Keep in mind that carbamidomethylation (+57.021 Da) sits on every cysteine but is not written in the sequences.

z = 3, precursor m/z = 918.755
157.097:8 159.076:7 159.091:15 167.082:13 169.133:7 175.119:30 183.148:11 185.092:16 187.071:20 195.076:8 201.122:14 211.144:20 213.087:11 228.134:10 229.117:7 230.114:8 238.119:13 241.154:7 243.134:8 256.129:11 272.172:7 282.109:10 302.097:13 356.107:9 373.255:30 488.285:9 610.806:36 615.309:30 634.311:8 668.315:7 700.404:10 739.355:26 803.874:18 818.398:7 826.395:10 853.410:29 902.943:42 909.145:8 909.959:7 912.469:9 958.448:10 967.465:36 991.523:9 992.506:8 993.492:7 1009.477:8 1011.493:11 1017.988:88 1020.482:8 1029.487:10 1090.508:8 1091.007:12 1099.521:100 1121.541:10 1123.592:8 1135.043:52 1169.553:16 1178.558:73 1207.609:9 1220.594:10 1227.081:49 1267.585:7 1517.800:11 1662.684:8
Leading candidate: ADDPSAYTEVVEAAN[Deamidated]REGNFEDVVR
Posterior probability: 0.95
Also possible: none found
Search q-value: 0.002
Labelled peaks:
175.119: y1
373.255: y3
488.285: y4
1220.594: y10
610.806: y10++
668.315: y11++
739.355: y13++
803.874: y14++
853.410: y15++
902.943: y16++
967.465: y17++
1017.988: y18++
1099.521: y19++
1135.043: y20++
1178.558: y21++
1227.081: y22++
187.071: b2
302.097: b3
1009.477: y18-NH3++
1090.508: y19-H2O++
1091.007: y19-NH3++
1169.553: y21-H2O++
159.076: a2
157.097: internal PS-CO
167.082: internal PS-H2O
185.092: internal PS
201.122: internal EV-CO
213.087: internal DP
229.117: internal EV
238.119: internal PSA-H2O
256.129: internal PSA

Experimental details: Proteolysis: trypsin. Instrument | Orbitrap Fusion Lumos.